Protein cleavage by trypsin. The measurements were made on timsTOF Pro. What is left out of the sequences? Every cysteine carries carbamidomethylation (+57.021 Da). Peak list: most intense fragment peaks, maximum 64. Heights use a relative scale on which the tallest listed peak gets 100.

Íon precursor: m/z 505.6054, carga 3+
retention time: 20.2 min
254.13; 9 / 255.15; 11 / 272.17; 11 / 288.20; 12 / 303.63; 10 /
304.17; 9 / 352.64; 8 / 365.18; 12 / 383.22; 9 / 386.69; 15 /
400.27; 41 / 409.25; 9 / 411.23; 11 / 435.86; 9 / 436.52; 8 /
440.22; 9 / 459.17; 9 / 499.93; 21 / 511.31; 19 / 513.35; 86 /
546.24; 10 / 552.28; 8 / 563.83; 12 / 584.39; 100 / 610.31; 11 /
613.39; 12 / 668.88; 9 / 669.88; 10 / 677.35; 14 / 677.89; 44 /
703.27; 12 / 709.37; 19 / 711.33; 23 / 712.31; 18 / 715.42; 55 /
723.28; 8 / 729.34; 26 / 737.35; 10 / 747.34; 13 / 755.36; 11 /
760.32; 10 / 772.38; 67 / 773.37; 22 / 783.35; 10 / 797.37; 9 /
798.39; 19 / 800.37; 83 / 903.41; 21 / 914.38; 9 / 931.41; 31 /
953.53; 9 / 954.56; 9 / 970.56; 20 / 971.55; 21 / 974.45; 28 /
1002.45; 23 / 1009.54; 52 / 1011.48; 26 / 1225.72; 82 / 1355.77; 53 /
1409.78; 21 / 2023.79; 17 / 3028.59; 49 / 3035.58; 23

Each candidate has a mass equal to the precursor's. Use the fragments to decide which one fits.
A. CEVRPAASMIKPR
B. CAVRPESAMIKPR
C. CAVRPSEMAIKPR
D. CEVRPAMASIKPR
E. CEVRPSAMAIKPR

CEVRPSAMAIKPR, listed as E. Ion types: b and y; matched: 7 for A, 6 for B, 8 for C, 7 for D and 12 for E.

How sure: very strong
Fragment assignments: y3 (400.27), y11+++ (409.25), precursor-NH3+++ (499.93), y4 (513.35), y10++ (563.83), y5 (584.39), y12-H2O++ (668.88), y12++ (677.89), b6-H2O (711.33), b6-NH3 (712.31), y6 (715.42), b6 (729.34), a7 (772.38), b7-NH3 (783.35), b7 (800.37), a8 (903.41), b8-NH3 (914.38), b8 (931.41), y9-NH3 (953.53), y9 (970.56), b9 (1002.45), y11 (1225.72)